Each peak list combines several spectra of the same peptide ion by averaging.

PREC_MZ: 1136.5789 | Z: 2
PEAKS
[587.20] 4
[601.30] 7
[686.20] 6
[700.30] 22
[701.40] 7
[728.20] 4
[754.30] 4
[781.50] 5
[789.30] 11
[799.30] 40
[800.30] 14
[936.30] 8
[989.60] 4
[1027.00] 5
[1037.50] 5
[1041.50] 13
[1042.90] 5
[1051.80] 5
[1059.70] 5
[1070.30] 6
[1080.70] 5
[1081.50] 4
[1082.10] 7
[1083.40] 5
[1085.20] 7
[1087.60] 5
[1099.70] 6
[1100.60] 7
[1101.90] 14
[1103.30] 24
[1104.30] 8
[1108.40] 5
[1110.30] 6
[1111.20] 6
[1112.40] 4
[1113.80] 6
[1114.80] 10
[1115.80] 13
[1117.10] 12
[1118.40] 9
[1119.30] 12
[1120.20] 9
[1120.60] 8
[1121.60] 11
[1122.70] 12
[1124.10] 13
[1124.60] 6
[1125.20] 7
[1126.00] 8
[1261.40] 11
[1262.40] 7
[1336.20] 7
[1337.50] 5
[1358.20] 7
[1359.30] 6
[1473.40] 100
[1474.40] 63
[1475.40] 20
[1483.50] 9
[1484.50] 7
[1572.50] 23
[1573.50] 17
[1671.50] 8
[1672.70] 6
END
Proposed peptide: AFLVGIVVPDPEVM(+15.99)PC(+57.02)WAQK
Assignment confidence: 90%
Mods: oxidation on M14 and carbamidomethylation on C16
Chemical formula: C105H162N24O28S2
Monoisotopic mass: 2271.1432 Da
Protein's organism: Rattus norvegicus
Residues the ladder does not order: A1-I6, P9-D10, E12-V13, P15-K20
Fragment assignments: 789.30 y6, 936.30 y7 +M(+15.99), 1261.40 y10 +PEV, 1473.40 y12 +PD, 1572.50 y13 +V, 1671.50 y14 +V, 601.30 b6, 700.30 b7 +V, 799.30 b8 +V, 1108.40 b11 +PDP, 1483.50 b14 +EVM(+15.99), 781.50 b8-18, 701.40 b7+i, 800.30 b8+i, 1262.40 y10+i, 1474.40 y12+i, 1484.50 b14+i, 1573.50 y13+i, 1672.70 y14+i

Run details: The sample was taken from Rattus norvegicus. Peptide fragmentation: CID. The fragment scans are low resolution (about ±0.5 m/z).